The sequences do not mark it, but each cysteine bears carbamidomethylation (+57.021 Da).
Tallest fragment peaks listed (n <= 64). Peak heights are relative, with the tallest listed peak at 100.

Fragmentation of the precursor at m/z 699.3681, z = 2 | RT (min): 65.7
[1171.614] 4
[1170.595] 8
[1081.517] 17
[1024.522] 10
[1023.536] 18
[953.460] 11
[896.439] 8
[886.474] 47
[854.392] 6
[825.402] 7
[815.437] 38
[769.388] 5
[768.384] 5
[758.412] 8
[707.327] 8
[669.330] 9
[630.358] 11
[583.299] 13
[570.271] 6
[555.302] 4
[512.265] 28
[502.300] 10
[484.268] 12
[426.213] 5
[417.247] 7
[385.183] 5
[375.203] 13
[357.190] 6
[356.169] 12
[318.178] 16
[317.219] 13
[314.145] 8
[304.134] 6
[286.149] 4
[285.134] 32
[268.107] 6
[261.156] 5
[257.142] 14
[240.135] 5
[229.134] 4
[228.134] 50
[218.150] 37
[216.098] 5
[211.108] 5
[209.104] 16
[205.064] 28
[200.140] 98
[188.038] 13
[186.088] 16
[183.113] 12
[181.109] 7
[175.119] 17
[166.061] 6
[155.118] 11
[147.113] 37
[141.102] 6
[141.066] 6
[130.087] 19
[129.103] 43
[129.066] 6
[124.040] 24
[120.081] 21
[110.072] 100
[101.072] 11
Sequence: NIFHAGGAGAGQVAK, 99%
Mods: none; Formula: C61H96N20O18; Theoretical neutral mass: 1396.7211 Da; Matched intensity: 76%; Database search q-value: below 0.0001; Taxon: Bordetella bronchiseptica; Neutral mass: 1396.722 Da; Residues whose order the peaks leave open: N1-I2, G7-A8
Assigned peaks:
101.072	imm(Q)
110.072	imm(H)
120.081	imm(F)
129.066	int(AG)
129.103	y1-H2O
130.087	y1-NH3
147.113	y1
181.109	int(HA-CO)
186.088	int(GQ)
200.140	a2
209.104	int(HA)
211.108	b2-NH3
218.150	y2
228.134	b2
257.142	int(FH-CO)
285.134	int(FH)
314.145	int(GAGQ)
317.219	y3
357.190	b3-H2O
375.203	b3
484.268	a4
502.300	y5
512.265	b4
555.302	a5
583.299	b5
630.358	y7
758.412	y9
768.384	b8
815.437	y10
825.402	b9
886.474	y11
896.439	b10
953.460	b11
1023.536	y12
1081.517	b12
1170.595	y13
Apparently also in the isolation window: GM[Oxidation]VQGM[Oxidation]DDIVGGGK/2 at m/z 698.32, with b2 205.064, y3 261.156, b3 304.134, y4 318.178, y5 417.247

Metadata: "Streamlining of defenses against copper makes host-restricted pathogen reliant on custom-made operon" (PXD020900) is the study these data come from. Sample source (organism): Bordetella bronchiseptica. Proteolysis was carried out with trypsin. What were the spectra measured on? Q Exactive.